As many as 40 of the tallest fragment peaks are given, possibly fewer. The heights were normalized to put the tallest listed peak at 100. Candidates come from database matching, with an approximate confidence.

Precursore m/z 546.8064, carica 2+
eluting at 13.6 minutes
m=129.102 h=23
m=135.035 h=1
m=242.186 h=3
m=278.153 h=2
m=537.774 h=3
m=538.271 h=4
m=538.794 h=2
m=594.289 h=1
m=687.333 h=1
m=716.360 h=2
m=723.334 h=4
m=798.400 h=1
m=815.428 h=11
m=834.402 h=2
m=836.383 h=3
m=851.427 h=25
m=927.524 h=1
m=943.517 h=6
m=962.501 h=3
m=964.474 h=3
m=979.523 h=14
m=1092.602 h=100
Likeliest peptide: IKKEKENGF
Estimated probability: 0.60
Competing matches: LKKEGENFK [0.40]
The fragments do not clearly separate these candidates.
Measured neutral mass: 1091.598 Da
Interpreted peaks (first sequence):
242.186 b(2)
594.289 y(5)
723.334 y(6)
834.402 y(7)-NH3
851.427 y(7)
927.524 b(8)
962.501 y(8)-NH3
979.523 y(8)
1092.602 prec
Another precursor seems to contribute: KKDETNVKM [z=2] - y(2) 278.153, b(6) 716.360, b(7) 815.428, y(7) 836.383, b(8) 943.517, y(8) 964.474

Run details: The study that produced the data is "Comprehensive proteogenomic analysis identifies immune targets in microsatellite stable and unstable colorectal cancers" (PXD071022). Biological source: Homo sapiens. Conditions of this sample: material: primary tumor tissue (colon); clinical group: colorectal adenocarcinoma; extract: HLA class I peptides (W6/32 immunoprecipitation). The peptides were analyzed without enzymatic digestion. Measurements were performed with Orbitrap Ascend as the instrument.